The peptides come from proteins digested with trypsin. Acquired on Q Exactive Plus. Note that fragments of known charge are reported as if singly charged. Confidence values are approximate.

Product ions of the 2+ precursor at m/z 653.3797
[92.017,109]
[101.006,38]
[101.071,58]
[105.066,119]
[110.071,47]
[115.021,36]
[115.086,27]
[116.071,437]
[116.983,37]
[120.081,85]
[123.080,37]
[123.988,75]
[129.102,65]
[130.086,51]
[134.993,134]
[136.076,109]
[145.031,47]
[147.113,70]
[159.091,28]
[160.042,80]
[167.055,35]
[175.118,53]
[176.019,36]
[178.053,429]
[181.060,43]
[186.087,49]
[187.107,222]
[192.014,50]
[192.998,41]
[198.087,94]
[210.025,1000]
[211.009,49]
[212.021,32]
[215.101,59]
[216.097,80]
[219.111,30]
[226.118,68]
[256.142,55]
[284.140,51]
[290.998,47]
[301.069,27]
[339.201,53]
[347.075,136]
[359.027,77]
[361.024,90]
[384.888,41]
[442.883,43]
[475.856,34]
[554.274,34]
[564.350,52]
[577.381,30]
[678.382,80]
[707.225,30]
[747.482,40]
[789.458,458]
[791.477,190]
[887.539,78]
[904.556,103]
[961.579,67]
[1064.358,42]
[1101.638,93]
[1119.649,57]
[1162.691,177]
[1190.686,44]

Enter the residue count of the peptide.
Residue count: 13.

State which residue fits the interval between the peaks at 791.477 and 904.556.
The match is leucine or isoleucine (L/I): gap 113.079, residue mass 113.084.

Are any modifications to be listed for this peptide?
No, none.

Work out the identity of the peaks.
116.07: y1, 187.11: y2, 791.48: b7, 1162.69: a12, 904.56: b8, 198.09: int GAS-H2O, 1101.64: b11-H2O, 678.38: b6, 216.10: int GAS, 887.54: b8-NH3, 961.58: b9, 215.10: b2, 1119.65: b11, 1190.69: b12, 577.38: int PRPIL

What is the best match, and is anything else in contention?
1. DVPRPILLGASAP	99%

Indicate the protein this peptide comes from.
von Willebrand factor A domain-containing protein 5A (VWA5A, O00534), residues 607 to 619.

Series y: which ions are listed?
y1 and y2.